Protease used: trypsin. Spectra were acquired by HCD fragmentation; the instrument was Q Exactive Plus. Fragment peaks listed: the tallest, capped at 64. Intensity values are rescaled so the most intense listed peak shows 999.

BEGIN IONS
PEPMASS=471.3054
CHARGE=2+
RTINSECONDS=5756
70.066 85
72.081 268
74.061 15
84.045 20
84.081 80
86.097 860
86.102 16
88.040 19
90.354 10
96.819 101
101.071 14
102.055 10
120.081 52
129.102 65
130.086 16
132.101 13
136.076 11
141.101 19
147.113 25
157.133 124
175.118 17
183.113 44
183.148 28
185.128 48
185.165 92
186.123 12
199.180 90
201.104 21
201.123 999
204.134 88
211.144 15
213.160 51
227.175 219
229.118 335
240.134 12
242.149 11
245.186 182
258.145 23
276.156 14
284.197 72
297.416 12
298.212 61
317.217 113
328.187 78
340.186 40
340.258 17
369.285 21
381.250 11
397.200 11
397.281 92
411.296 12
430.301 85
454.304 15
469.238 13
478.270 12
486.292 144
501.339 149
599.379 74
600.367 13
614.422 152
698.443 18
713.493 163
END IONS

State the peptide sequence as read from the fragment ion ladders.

Taking the precursor at m/z 471.3054 with its charge of 2+, we get a neutral mass of 940.596 Da.

y series | from C-terminus | start H2O + H+ (19.018):
y1 147.113: +128.095 = K
y2 204.134: +57.021 = G
y3 317.217: +113.083 = L/I
y4 430.301: +113.084 = L/I
y5 501.339: +71.038 = A
y6 614.422: +113.083 = L/I
y7 713.493: +99.071 = V
From the end of the y ladder to the whole peptide (MH+): 228.11 = tentatively D + L/I, or E + V, or M + P, order unknown

b ladder, starting at 1.007 for a proton, read from the N-terminus:
b2 229.118: +228.111 = tentatively D + L/I, or E + V, or M + P, order unknown
b3 328.187: +99.069 = V

Partial sequence: (228.111 Da)VLALLGK. L stands for leucine or isoleucine, which have the same mass.

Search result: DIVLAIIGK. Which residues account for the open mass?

The gap of 228.111 is DI, calculated 228.111.
Whole peptide: calculated 940.596 Da, measured 940.596.

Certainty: secure, 99%
Matched peaks: 72.08 (V immonium), 84.08 (K-NH3 immonium), 86.10 (L/I immonium), 88.04 (a1), 129.10 (y1-H2O), 130.09 (y1-NH3), 147.11 (y1), 185.17 (internal IV-CO), 186.12 (y2-H2O), 199.18 (internal II-CO), 201.12 (a2), 204.13 (y2), 213.16 (internal IV), 227.18 (internal II), 229.12 (b2), 284.20 (internal VLA), 298.21 (internal LAI), 317.22 (y3), 328.19 (b3), 397.28 (internal IVLA), 411.30 (internal LAII), 430.30 (y4), 501.34 (y5), 614.42 (y6), 713.49 (y7)
Likely also present: ALGASSILVLPIEK, 3+, precursor 470.96. Ions: 185.13 (b2), 242.15 (b3), 276.16 (y2), 486.29 (y4), 599.38 (y5), 698.44 (y6)